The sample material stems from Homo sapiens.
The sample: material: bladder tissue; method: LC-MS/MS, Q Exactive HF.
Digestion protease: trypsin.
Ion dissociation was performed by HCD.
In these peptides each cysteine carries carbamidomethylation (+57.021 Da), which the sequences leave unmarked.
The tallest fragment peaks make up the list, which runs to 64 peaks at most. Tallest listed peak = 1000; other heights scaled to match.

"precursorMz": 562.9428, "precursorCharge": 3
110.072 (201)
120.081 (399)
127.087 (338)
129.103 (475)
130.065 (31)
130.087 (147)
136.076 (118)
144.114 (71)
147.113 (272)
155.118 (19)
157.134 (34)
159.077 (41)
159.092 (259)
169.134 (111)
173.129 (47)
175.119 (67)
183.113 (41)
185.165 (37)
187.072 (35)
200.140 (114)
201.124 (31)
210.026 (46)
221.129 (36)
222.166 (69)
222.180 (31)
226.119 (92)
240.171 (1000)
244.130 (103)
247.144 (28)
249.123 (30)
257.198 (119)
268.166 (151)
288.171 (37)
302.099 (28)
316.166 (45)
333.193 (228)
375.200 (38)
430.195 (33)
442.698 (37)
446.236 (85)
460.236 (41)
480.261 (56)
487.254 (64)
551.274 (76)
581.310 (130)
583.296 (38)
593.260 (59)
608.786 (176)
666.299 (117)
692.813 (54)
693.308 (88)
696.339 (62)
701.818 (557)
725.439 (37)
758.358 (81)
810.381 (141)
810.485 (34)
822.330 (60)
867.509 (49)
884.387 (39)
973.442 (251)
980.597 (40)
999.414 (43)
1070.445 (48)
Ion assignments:
* 147.113 = y1
* 333.193 = y2
* 480.261 = y3
* 581.310 = y4
* 696.339 = y5
* 810.381 = y6
* 973.442 = y7
* 551.274 = y8(2+)
* 608.786 = y9(2+)
* 666.299 = y10(2+)
* 701.818 = y11(2+)
* 758.358 = y12(2+)
* 129.103 = y1-H2O
* 130.087 = y1-NH3
* 316.166 = y2-NH3
* 692.813 = y11-H2O(2+)
* 693.308 = y11-NH3(2+)
* 268.166 = b2-NH3
* 144.114 = a1
* 257.198 = a2
* 159.077 = int. AD-CO
* 187.072 = int. AD
* 221.129 = int. TF-CO
* 244.130 = int. DK
* 249.123 = int. TF
* 302.099 = int. ADD
* 430.195 = int. ADDK
* 120.081 = Imm-F
* 136.076 = Imm-Y
* 159.092 = Imm-W
Peptide: [+43.0058]-KIADDKYNDTFWK
Assignment confidence: near certain
Modifications: carbamylation on the N-terminus
Molecular formula: C77H111N19O24
Cleavages seen: 12 of 12
From protein: Endoplasmin (HSP90B1, P14625)
Location: 474-486
Measured neutral mass: 1685.807 Da
Order not fixed by the main ion series: none